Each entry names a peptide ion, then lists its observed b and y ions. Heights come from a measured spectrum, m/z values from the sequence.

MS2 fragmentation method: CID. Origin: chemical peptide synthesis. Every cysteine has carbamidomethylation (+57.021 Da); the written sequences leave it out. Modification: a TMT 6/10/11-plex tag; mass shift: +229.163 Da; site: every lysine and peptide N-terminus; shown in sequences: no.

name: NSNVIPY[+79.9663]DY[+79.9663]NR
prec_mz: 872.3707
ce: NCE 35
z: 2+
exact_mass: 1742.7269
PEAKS
m_z 987.301 ab 100.0 annotation y6
m_z 757.441 ab 98.0 annotation b5
m_z 644.357 ab 47.0 annotation b4
m_z 854.493 ab 35.0 annotation b6
m_z 1100.385 ab 29.0 annotation y7
m_z 532.192 ab 17.0 annotation y3
m_z 545.288 ab 14.0 annotation b3
m_z 1212.550 ab 10.0 annotation b8
m_z 890.248 ab 9.0 annotation y5
m_z 647.219 ab 6.0 annotation y4
m_z 344.213 ab 4.0 annotation b1
m_z 1199.453 ab 4.0 annotation y8
m_z 431.245 ab 3.0 annotation b2
m_z 1097.523 ab 3.0 annotation b7
m_z 1313.496 ab 3.0 annotation y9
m_z 1400.528 ab 3.0 annotation y10
m_z 1569.623 ab 2.0 annotation b10
m_z 600.230 ab 1.0 annotation y8^2

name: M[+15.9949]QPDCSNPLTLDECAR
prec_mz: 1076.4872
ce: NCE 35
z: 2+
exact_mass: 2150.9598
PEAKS
m_z 1435.630 ab 100.0 annotation y12
m_z 535.229 ab 80.0 annotation y4
m_z 1647.710 ab 60.0 annotation y14
m_z 717.344 ab 40.0 annotation b4
m_z 650.256 ab 20.0 annotation y5
m_z 864.388 ab 20.0 annotation y7
m_z 1617.745 ab 20.0 annotation b12

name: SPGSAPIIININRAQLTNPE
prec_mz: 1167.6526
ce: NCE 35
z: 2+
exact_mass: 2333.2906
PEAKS
m_z 1045.600 ab 100.0 annotation b18^2
m_z 1705.960 ab 29.0 annotation y15
m_z 629.346 ab 18.0 annotation b5
m_z 988.578 ab 18.0 annotation b17^2
m_z 1269.655 ab 17.0 annotation y11
m_z 952.567 ab 15.0 annotation b8
m_z 1382.739 ab 14.0 annotation y12
m_z 1065.651 ab 13.0 annotation b9
m_z 881.512 ab 12.0 annotation b15^2
m_z 938.054 ab 12.0 annotation b16^2
m_z 1094.126 ab 11.0 annotation b19^2
m_z 839.482 ab 10.0 annotation b7
m_z 558.308 ab 9.0 annotation b4
m_z 1495.823 ab 9.0 annotation y13
m_z 928.485 ab 8.0 annotation y8
m_z 1042.528 ab 7.0 annotation y9
m_z 1009.555 ab 6.0 annotation y19^2
m_z 1292.778 ab 6.0 annotation b11
m_z 772.384 ab 4.0 annotation y7
m_z 781.964 ab 4.0 annotation b13^2
m_z 1179.693 ab 4.0 annotation b10
m_z 1776.997 ab 4.0 annotation y16
m_z 817.483 ab 3.0 annotation b14^2
m_z 889.002 ab 3.0 annotation y16^2
m_z 1562.922 ab 3.0 annotation b13
m_z 471.276 ab 2.0 annotation b3
m_z 726.398 ab 2.0 annotation b6
m_z 1155.612 ab 2.0 annotation y10
m_z 1406.820 ab 2.0 annotation b12
m_z 1633.959 ab 2.0 annotation b14
m_z 1762.017 ab 2.0 annotation b15
m_z 1864.029 ab 2.0 annotation y17
m_z 1875.101 ab 2.0 annotation b16
m_z 573.288 ab 1.0 annotation y5
m_z 961.029 ab 1.0 annotation y18^2
m_z 1608.907 ab 1.0 annotation y14
m_z 1921.050 ab 1.0 annotation y18
m_z 1976.149 ab 1.0 annotation b17

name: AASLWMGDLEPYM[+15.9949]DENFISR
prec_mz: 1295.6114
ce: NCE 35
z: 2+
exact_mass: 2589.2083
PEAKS
m_z 1061.529 ab 100.0 annotation b8
m_z 1303.655 ab 38.0 annotation b10
m_z 1529.694 ab 38.0 annotation y12
m_z 765.389 ab 37.0 annotation y6
m_z 1174.613 ab 37.0 annotation b9
m_z 889.480 ab 35.0 annotation b6
m_z 572.361 ab 30.0 annotation b4
m_z 758.440 ab 27.0 annotation b5
m_z 1825.834 ab 17.0 annotation b14
m_z 459.276 ab 16.0 annotation b3
m_z 1701.742 ab 14.0 annotation y14
m_z 946.502 ab 13.0 annotation b7
m_z 1416.610 ab 13.0 annotation y11
m_z 636.346 ab 12.0 annotation y5
m_z 1832.783 ab 12.0 annotation y15
m_z 880.416 ab 10.0 annotation y7
m_z 1954.876 ab 9.0 annotation b15
m_z 1563.771 ab 6.0 annotation b12
m_z 372.244 ab 4.0 annotation b2
m_z 1400.708 ab 4.0 annotation b11
m_z 1190.515 ab 3.0 annotation y9
m_z 1644.721 ab 3.0 annotation y13
m_z 1710.807 ab 3.0 annotation b13
m_z 522.303 ab 1.0 annotation y4
m_z 1009.935 ab 1.0 annotation y16^2
m_z 1027.451 ab 1.0 annotation y8

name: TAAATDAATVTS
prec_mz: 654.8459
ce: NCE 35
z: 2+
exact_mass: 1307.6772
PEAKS
m_z 902.478 ab 100.0 annotation b8
m_z 1102.594 ab 100.0 annotation b10
m_z 544.329 ab 66.7 annotation b4
m_z 1003.526 ab 66.7 annotation b9
m_z 407.214 ab 33.4 annotation y4
m_z 831.441 ab 33.4 annotation b7

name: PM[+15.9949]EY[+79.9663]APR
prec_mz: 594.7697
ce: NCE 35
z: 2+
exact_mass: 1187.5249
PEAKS
m_z 586.238 ab 100.0 annotation y4
m_z 917.368 ab 30.0 annotation b5
m_z 603.301 ab 16.0 annotation b3
m_z 272.172 ab 13.0 annotation y2
m_z 1014.421 ab 10.0 annotation b6
m_z 343.209 ab 8.0 annotation y3
m_z 474.258 ab 6.0 annotation b2
m_z 327.223 ab 5.0 annotation b1
m_z 715.281 ab 5.0 annotation y5
m_z 846.331 ab 5.0 annotation b4
m_z 175.119 ab 4.0 annotation y1
m_z 431.662 ab 2.0 annotation y6^2
m_z 862.316 ab 2.0 annotation y6
m_z 358.144 ab 1.0 annotation y5^2

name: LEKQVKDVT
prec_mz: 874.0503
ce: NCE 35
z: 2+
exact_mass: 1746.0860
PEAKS
m_z 764.987 ab 100.0 annotation b7^2
m_z 814.521 ab 27.0 annotation b8^2
m_z 707.473 ab 12.0 annotation b6^2
m_z 638.405 ab 6.0 annotation y7^2
m_z 691.419 ab 3.0 annotation y4
m_z 829.555 ab 3.0 annotation b3
m_z 957.613 ab 3.0 annotation b4
m_z 1056.682 ab 3.0 annotation b5
m_z 1275.804 ab 3.0 annotation y7
m_z 472.297 ab 2.0 annotation b2
m_z 702.927 ab 2.0 annotation y8^2
m_z 790.487 ab 2.0 annotation y5
m_z 1404.846 ab 2.0 annotation y8
m_z 343.254 ab 1.0 annotation b1
m_z 918.546 ab 1.0 annotation y6

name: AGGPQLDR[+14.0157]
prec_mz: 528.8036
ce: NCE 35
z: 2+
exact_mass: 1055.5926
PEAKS
m_z 868.473 ab 100.0 annotation b7
m_z 512.303 ab 72.0 annotation b4
m_z 189.135 ab 58.0 annotation y1
m_z 415.250 ab 24.0 annotation b3
m_z 640.362 ab 20.0 annotation b5
m_z 753.446 ab 19.0 annotation b6
m_z 301.207 ab 16.0 annotation b1
m_z 642.357 ab 16.0 annotation y5
m_z 699.378 ab 15.0 annotation y6
m_z 756.400 ab 15.0 annotation y7
m_z 358.229 ab 12.0 annotation b2
m_z 304.162 ab 11.0 annotation y2
m_z 417.246 ab 10.0 annotation y3
m_z 545.304 ab 9.0 annotation y4
m_z 273.156 ab 6.0 annotation y4^2
m_z 378.704 ab 6.0 annotation y7^2
m_z 350.193 ab 4.0 annotation y6^2
m_z 321.682 ab 3.0 annotation y5^2

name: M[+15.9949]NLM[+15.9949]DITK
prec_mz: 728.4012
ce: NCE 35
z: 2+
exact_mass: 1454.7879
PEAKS
m_z 590.407 ab 100.0 annotation y3
m_z 866.395 ab 42.8 annotation b5
m_z 376.276 ab 14.3 annotation y1
m_z 477.323 ab 14.3 annotation y2
m_z 705.434 ab 14.3 annotation y4
m_z 1079.597 ab 14.3 annotation y7
m_z 1080.527 ab 14.3 annotation b7
m_z 377.206 ab 7.1 annotation b1

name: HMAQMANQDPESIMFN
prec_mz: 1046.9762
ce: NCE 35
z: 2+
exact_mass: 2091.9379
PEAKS
m_z 1256.571 ab 100.0 annotation b9
m_z 907.415 ab 82.2 annotation b14^2
m_z 980.949 ab 51.1 annotation b15^2
m_z 837.381 ab 37.8 annotation y7
m_z 841.895 ab 26.7 annotation b13^2
m_z 1141.544 ab 25.6 annotation b8
m_z 628.789 ab 24.4 annotation b9^2
m_z 899.443 ab 23.3 annotation b6
m_z 741.837 ab 22.2 annotation b11^2
m_z 785.353 ab 20.0 annotation b12^2
m_z 828.406 ab 14.4 annotation b5
m_z 1013.486 ab 11.1 annotation b7
m_z 1482.667 ab 11.1 annotation b11
m_z 697.365 ab 10.0 annotation b4
m_z 1194.510 ab 4.4 annotation y10
m_z 1682.783 ab 4.4 annotation b13
m_z 411.170 ab 3.3 annotation y3
m_z 498.270 ab 3.3 annotation b2
m_z 524.254 ab 3.3 annotation y4
m_z 569.307 ab 3.3 annotation b3
m_z 571.276 ab 3.3 annotation b8^2
m_z 952.408 ab 3.3 annotation y8
m_z 1265.547 ab 3.3 annotation y11
m_z 611.286 ab 2.2 annotation y5
m_z 1080.467 ab 2.2 annotation y9
m_z 1396.587 ab 2.2 annotation y12
m_z 1569.699 ab 2.2 annotation b12
m_z 677.316 ab 1.1 annotation b10^2
m_z 1595.683 ab 1.1 annotation y14